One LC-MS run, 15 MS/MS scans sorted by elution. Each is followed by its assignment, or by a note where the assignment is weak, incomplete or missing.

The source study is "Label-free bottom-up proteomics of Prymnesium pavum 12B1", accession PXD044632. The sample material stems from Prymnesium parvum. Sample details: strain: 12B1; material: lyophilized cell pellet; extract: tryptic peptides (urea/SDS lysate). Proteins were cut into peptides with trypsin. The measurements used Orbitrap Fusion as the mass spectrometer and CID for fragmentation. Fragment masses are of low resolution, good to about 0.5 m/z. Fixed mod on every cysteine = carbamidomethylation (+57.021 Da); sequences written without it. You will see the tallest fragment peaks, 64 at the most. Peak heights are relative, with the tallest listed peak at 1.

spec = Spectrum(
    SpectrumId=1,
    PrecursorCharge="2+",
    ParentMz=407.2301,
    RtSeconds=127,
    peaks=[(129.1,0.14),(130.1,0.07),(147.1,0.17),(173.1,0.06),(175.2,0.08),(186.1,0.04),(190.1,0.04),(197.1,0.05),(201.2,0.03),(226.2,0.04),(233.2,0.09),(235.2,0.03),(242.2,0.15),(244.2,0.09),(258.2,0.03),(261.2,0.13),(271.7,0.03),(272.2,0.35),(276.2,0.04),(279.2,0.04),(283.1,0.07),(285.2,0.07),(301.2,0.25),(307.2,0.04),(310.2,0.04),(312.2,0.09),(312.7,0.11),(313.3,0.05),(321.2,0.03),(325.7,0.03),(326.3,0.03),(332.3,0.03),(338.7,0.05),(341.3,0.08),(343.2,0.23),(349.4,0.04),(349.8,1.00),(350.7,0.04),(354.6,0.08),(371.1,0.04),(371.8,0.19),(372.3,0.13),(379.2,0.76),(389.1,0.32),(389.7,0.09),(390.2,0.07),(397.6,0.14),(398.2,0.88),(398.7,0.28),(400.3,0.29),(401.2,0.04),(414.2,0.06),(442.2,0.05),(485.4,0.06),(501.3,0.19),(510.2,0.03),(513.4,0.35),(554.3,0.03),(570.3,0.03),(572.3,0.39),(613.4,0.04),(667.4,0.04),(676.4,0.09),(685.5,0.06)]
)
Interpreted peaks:
y1	175.2
y2	272.2
y3	400.3
y4	513.4
y6++	349.8
b2	173.1
b3	301.2
b4	414.2
b3-H2O	283.1
precursor-H2O++	398.2
y3 iso1	401.2
Candidate sequences:
* DGQLKPR | 90%

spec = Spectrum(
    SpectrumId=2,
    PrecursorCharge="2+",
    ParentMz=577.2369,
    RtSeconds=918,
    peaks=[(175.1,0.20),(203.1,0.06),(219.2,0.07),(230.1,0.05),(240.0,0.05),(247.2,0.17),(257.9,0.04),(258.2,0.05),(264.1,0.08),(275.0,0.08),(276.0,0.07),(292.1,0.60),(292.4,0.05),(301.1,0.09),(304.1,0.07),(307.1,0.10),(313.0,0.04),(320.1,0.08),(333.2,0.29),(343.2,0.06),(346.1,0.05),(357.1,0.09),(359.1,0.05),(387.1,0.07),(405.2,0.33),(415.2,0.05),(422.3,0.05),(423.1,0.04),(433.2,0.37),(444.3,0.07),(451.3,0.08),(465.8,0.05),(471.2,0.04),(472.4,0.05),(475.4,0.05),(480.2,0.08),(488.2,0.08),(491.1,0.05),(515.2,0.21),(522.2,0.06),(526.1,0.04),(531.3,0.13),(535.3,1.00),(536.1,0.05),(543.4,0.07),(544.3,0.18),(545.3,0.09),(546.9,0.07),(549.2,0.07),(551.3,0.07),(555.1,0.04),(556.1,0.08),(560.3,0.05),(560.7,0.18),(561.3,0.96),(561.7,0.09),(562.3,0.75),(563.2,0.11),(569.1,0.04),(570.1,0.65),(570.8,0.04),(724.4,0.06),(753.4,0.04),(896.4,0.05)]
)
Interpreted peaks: none made
Candidate sequences: unidentified

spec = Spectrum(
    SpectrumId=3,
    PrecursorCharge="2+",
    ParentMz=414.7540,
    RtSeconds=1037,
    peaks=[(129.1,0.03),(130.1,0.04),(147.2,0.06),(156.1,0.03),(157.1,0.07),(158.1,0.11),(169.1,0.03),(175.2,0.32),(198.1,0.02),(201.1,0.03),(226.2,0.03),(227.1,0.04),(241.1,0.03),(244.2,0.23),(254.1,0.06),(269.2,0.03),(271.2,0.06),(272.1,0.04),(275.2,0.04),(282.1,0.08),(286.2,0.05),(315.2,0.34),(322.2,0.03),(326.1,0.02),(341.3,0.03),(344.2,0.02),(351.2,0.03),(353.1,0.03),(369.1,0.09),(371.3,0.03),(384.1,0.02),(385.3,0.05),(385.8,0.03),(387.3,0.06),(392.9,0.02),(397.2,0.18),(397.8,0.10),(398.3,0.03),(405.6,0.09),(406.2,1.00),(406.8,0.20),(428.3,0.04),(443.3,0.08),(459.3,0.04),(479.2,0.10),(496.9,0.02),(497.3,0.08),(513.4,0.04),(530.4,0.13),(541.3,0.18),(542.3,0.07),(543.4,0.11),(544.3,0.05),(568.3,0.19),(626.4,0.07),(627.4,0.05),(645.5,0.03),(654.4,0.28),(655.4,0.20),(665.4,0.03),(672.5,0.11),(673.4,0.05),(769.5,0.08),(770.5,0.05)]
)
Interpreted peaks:
y1	175.2
y3	387.3
y4	543.4
y5	672.5
b3	286.2
b5	541.3
b6	654.4
y1-NH3	158.1
a2	129.1
a5	513.4
a6	626.4
precursor-H2O++	406.2
b5 iso1	542.3
y4 iso1	544.3
y5 iso1	673.4
Candidate sequences:
* GVERVLR | 75%
* RSPLSLR | 5%
* anything else | 20%

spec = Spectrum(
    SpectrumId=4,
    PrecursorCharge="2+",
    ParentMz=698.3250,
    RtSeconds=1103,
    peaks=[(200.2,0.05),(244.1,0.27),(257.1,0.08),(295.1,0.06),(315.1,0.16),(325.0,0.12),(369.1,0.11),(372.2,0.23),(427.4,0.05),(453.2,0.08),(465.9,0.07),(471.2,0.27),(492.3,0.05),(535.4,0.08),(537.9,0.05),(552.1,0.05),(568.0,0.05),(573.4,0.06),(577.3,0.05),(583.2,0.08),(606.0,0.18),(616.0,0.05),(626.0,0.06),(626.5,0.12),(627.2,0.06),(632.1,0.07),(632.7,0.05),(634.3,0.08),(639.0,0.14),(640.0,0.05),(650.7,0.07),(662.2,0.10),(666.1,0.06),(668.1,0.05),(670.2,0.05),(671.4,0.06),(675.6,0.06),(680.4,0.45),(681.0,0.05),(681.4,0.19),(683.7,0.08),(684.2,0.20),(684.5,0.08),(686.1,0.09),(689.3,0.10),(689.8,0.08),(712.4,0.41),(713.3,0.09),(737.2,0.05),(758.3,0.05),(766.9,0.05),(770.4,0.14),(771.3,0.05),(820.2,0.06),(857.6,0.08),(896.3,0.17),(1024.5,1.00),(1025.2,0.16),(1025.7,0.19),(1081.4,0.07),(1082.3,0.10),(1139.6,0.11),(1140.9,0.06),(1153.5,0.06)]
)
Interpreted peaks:
y3	315.1
y7	712.4
y10	1024.5
b3	244.1
b4	372.2
b7	684.2
b9	896.3
b11	1081.4
y2-H2O	200.2
precursor-H2O++	689.3
y7 iso1	713.3
Candidate sequences:
* DGAQPSQPDGQPAK | 75%
* anything else | 25%

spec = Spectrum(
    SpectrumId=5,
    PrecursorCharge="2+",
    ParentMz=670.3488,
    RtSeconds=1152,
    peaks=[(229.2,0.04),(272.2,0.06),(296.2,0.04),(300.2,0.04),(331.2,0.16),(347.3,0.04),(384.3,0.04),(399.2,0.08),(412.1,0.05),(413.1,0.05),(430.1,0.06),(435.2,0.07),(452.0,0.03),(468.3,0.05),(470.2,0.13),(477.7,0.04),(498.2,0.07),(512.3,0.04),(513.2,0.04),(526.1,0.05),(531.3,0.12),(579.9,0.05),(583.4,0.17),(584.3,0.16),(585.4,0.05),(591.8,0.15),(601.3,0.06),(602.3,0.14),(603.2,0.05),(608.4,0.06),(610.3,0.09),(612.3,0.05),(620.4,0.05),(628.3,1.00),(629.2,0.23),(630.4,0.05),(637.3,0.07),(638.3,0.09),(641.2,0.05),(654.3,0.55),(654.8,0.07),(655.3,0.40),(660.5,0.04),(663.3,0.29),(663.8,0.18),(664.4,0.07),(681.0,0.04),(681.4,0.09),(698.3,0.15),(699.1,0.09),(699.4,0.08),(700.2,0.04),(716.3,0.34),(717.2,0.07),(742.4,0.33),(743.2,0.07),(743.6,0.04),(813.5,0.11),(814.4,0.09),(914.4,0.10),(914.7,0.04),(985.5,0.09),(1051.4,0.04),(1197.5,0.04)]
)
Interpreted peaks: none made
Candidate sequences: unassigned

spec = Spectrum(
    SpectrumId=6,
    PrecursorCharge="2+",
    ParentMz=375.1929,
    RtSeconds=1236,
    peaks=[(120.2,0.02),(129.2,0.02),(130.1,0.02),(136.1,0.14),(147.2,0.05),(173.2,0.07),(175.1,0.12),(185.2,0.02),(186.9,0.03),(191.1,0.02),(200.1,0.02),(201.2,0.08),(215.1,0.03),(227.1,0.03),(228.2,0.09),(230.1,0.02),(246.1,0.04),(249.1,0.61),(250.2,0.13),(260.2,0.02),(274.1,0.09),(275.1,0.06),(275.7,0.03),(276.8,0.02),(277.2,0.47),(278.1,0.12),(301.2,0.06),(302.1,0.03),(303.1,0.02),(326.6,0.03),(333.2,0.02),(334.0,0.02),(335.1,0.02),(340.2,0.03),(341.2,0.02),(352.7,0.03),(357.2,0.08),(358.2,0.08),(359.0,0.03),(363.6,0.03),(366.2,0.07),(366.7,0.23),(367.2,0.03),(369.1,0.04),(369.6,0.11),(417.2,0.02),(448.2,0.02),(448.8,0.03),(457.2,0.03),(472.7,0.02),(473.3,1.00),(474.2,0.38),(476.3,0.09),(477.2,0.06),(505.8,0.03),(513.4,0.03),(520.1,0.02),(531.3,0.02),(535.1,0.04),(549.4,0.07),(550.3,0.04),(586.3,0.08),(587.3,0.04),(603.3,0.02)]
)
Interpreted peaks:
y1	147.2
y3	301.2
y5	473.3
b2	277.2
b6	603.3
y1-H2O	129.2
y5-H2O++	228.2
a2	249.1
y5 iso1	474.2
Candidate sequences:
* YLGDGPK | 65%
* anything else | 35%

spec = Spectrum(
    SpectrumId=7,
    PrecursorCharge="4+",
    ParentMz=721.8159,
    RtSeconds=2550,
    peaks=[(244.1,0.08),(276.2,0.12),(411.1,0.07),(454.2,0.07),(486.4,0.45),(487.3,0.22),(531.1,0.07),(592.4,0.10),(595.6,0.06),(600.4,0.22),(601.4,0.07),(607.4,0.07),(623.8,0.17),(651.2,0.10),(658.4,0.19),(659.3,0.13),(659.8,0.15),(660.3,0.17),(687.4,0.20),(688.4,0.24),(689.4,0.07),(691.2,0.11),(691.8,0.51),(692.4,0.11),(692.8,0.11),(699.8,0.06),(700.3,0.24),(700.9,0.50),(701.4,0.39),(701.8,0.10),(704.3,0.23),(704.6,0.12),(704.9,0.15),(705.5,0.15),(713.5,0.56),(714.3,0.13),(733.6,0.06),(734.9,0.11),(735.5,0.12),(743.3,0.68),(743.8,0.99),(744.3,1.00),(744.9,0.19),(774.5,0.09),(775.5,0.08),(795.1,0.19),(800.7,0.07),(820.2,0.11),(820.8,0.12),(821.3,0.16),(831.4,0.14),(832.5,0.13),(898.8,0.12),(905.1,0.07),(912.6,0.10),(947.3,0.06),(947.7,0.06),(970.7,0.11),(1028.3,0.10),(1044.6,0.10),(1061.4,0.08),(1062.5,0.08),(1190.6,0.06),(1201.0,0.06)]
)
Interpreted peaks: none made
Candidate sequences: unidentified

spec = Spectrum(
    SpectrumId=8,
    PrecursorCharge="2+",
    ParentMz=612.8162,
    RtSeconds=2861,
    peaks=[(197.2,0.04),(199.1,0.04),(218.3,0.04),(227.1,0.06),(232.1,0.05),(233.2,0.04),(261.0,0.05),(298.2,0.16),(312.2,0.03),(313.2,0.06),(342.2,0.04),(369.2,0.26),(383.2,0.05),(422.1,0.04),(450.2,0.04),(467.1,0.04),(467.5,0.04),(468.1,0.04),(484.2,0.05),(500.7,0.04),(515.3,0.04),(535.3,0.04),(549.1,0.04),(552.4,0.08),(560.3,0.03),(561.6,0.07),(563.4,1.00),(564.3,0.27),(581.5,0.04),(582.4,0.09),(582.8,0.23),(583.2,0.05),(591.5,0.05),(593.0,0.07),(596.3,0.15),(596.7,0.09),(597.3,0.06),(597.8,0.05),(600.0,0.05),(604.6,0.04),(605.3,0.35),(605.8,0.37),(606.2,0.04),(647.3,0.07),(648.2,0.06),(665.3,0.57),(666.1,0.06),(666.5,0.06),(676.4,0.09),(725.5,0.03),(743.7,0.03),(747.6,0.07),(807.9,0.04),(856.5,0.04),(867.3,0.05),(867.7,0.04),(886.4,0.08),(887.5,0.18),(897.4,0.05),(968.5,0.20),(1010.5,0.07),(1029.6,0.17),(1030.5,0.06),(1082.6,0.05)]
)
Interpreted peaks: none made
Candidate sequences: unassigned

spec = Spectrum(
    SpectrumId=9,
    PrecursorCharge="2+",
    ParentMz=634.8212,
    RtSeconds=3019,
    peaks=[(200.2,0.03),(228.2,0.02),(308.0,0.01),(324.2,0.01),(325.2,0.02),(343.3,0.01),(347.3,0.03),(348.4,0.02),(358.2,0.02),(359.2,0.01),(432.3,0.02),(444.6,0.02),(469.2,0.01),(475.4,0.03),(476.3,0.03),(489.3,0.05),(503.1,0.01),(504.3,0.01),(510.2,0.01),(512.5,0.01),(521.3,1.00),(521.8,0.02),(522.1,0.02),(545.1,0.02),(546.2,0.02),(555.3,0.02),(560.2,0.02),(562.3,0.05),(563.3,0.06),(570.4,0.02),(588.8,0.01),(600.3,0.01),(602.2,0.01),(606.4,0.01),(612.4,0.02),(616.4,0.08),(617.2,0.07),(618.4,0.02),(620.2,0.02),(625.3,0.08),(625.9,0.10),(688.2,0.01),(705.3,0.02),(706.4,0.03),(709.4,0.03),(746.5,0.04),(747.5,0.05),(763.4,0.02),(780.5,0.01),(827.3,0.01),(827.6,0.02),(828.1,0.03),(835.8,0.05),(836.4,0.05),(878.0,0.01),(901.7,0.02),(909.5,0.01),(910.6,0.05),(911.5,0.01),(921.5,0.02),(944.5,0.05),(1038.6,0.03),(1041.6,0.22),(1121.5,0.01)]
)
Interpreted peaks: none made
Candidate sequences: no reliable match

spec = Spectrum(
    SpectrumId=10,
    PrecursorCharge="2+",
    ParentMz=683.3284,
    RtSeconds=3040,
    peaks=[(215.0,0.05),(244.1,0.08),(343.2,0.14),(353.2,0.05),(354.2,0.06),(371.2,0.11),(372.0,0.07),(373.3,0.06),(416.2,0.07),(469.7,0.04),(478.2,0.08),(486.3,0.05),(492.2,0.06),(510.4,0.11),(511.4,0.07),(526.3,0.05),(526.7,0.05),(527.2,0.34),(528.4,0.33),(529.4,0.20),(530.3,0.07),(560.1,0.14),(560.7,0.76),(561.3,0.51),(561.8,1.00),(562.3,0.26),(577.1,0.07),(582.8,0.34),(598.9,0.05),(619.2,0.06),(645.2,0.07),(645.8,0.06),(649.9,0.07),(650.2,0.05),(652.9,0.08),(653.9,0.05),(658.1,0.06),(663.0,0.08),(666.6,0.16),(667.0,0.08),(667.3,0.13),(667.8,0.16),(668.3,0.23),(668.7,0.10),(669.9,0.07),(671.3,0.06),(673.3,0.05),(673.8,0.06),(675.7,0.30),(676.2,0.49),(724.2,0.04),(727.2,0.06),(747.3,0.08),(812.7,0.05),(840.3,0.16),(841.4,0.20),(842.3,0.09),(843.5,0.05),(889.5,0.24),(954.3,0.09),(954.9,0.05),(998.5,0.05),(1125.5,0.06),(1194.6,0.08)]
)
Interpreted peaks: none made
Candidate sequences: not identified

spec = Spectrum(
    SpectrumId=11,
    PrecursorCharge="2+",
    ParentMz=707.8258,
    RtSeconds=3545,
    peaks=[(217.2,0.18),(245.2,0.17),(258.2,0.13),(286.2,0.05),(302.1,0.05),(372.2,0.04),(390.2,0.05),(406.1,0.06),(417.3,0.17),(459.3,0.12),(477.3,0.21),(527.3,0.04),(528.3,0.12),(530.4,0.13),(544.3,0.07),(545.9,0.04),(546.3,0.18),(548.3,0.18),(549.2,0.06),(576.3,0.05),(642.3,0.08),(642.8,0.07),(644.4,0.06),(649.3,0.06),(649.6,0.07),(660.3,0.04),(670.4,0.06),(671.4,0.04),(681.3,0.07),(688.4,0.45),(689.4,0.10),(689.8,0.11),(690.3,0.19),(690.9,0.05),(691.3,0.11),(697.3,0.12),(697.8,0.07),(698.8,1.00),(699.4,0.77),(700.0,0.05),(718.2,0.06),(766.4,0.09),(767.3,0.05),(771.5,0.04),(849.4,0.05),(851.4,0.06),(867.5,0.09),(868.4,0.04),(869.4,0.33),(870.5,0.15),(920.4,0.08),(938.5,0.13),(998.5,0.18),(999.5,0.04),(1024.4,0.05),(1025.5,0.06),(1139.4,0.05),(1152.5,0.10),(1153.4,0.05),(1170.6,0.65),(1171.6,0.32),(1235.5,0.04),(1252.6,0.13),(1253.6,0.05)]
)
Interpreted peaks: none made
Candidate sequences: no confident match

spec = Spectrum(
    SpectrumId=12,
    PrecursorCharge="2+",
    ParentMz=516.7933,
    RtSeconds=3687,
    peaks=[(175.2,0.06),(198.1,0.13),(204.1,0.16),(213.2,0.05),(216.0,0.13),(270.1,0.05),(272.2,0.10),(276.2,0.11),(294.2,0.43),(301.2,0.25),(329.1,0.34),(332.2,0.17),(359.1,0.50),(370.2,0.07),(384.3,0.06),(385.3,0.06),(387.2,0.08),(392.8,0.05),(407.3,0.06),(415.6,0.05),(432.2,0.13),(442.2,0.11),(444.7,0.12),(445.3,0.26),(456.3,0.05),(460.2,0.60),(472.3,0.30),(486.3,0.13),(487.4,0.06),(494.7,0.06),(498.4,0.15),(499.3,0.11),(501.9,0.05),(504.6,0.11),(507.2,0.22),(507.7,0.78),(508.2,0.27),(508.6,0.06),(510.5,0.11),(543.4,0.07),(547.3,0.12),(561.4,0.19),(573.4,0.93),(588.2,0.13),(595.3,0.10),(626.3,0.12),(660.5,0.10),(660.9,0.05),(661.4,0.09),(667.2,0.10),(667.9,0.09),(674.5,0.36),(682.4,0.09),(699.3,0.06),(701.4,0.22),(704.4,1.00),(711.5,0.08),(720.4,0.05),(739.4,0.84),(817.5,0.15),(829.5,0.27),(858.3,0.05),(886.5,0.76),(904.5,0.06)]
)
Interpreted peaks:
y2	294.2
y3	407.3
y5	561.4
y6	674.5
b3	359.1
b4	472.3
b6	626.3
b7	739.4
b8	886.5
y2-H2O	276.2
y5-H2O	543.4
a7	711.5
precursor-H2O++	507.7
Candidate sequences:
* RSDIPGLFK | 70%
* anything else | 30%

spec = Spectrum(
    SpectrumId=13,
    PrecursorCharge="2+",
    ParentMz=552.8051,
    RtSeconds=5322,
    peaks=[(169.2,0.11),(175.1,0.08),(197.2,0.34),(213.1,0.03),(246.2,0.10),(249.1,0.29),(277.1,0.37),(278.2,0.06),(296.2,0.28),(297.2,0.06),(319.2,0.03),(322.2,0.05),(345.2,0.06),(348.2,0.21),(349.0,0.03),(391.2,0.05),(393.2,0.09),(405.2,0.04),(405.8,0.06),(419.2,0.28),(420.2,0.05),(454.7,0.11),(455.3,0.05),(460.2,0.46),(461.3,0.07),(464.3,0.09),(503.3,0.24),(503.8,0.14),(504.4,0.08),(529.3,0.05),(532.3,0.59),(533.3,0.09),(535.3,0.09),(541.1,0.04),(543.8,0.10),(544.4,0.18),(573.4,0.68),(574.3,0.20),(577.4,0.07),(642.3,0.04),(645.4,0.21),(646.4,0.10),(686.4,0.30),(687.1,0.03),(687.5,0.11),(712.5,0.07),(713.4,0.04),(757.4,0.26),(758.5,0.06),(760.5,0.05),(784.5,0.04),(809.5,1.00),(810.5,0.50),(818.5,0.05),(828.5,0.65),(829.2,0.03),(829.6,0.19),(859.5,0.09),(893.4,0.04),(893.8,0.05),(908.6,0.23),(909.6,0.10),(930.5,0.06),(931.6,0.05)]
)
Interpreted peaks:
y6	712.5
y7	809.5
y8	908.6
y9++	503.3
b2	197.2
b3	296.2
b4	393.2
b5	464.3
b6	535.3
a2	169.2
a9	930.5
precursor-H2O++	543.8
y7 iso1	810.5
y8 iso1	909.6
Candidate sequences:
* VPVPAAFFEK | 90%

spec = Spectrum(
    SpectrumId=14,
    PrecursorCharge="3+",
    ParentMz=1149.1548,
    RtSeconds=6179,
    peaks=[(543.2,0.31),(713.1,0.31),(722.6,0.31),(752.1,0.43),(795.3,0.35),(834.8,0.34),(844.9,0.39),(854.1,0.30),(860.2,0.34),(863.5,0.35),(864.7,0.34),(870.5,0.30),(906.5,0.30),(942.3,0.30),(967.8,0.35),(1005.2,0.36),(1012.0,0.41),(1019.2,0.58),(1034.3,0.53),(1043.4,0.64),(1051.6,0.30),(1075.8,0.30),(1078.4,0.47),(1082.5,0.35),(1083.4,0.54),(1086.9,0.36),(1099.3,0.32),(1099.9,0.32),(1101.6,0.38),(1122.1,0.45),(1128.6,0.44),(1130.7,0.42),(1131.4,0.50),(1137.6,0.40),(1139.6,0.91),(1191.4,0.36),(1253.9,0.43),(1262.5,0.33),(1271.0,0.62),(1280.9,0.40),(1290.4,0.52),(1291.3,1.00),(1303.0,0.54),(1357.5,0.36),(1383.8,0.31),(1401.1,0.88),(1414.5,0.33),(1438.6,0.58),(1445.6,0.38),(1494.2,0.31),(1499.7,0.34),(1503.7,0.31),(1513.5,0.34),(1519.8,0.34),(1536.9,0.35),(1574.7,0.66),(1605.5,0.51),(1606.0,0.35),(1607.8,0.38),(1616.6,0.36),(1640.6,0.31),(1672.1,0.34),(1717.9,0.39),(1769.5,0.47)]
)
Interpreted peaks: none made
Candidate sequences: none found

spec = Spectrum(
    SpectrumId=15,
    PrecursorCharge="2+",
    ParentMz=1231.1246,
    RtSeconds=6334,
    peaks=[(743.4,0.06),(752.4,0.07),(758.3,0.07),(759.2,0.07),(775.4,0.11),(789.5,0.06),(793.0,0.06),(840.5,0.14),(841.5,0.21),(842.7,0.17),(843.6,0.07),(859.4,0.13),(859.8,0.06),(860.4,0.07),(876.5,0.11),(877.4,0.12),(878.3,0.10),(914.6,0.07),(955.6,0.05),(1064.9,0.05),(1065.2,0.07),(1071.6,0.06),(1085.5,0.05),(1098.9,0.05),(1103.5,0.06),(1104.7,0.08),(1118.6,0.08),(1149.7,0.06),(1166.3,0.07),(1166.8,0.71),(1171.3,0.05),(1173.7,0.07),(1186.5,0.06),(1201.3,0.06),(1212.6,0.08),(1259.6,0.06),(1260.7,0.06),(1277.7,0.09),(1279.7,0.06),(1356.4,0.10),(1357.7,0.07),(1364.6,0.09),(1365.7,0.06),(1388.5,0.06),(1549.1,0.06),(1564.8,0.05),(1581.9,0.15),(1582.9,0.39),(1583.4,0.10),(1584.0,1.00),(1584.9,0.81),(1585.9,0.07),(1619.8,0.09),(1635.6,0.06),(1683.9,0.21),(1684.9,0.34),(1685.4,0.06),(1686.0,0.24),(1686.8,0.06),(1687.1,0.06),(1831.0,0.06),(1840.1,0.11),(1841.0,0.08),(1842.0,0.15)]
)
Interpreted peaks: none made
Candidate sequences: unassigned